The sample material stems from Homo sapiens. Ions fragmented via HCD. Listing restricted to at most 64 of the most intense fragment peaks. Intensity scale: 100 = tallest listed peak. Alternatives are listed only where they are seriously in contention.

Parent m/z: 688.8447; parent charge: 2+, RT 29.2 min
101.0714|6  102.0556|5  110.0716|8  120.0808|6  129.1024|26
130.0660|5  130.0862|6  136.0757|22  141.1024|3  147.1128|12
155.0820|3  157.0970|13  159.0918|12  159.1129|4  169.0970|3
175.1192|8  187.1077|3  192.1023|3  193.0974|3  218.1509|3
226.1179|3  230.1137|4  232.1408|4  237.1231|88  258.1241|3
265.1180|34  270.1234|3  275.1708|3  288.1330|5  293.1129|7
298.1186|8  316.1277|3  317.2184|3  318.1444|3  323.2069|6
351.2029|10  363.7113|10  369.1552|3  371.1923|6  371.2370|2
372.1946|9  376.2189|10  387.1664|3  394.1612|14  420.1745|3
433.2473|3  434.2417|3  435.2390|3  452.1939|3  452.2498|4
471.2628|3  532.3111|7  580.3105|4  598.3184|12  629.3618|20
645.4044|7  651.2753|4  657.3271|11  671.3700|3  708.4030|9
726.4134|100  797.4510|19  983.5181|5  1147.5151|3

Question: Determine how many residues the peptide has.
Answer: 12 residues in total.

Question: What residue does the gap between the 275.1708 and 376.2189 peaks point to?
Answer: Here the gap is 101.0481, a match for threonine (T) with its residue mass of 101.0477.

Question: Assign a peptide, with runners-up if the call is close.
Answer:
  TYEWAPPGVTQK (99%)

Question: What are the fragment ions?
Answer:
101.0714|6 [imm Q]  102.0556|5 [imm E]  110.0716|8 [unknown]  120.0808|6 [unknown]  129.1024|26 [y1-H2O]
130.0660|5 [unknown]  130.0862|6 [y1-NH3]  136.0757|22 [imm Y]  141.1024|3 [AP-CO internal]  147.1128|12 [y1]
155.0820|3 [PG internal]  157.0970|13 [GV internal]  159.0918|12 [imm W]  159.1129|4 [unknown]  169.0970|3 [AP internal]
175.1192|8 [unknown]  187.1077|3 [unknown]  192.1023|3 [unknown]  193.0974|3 [unknown]  218.1509|3 [unknown]
226.1179|3 [unknown]  230.1137|4 [TQ internal]  232.1408|4 [unknown]  237.1231|88 [a2]  258.1241|3 [WA internal]
265.1180|34 [b2]  270.1234|3 [unknown]  275.1708|3 [y2]  288.1330|5 [EW-CO internal]  293.1129|7 [YE internal]
298.1186|8 [EW-H2O internal]  316.1277|3 [EW internal]  317.2184|3 [unknown]  318.1444|3 [unknown]  323.2069|6 [unknown]
351.2029|10 [PPGV internal]  363.7113|10 [y7++]  369.1552|3 [EWA-H2O internal]  371.1923|6 [unknown]  371.2370|2 [unknown]
372.1946|9 [unknown]  376.2189|10 [y3]  387.1664|3 [EWA internal]  394.1612|14 [b3]  420.1745|3 [unknown]
433.2473|3 [unknown]  434.2417|3 [unknown]  435.2390|3 [unknown]  452.1939|3 [unknown]  452.2498|4 [PPGVT internal]
471.2628|3 [unknown]  532.3111|7 [y5]  580.3105|4 [PPGVTQ internal]  598.3184|12 [unknown]  629.3618|20 [y6]
645.4044|7 [unknown]  651.2753|4 [b5]  657.3271|11 [unknown]  671.3700|3 [unknown]  708.4030|9 [y7-H2O]
726.4134|100 [y7]  797.4510|19 [y8]  983.5181|5 [unknown]  1147.5151|3 [unknown]

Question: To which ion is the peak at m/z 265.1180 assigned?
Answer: Ion: b2. m/z: 265.1180. Corresponds to the first 2 residues (TY), charge 1+.

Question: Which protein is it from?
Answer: LIM and cysteine-rich domains protein 1 (LMCD1, Q9NZU5), residues 117 to 128.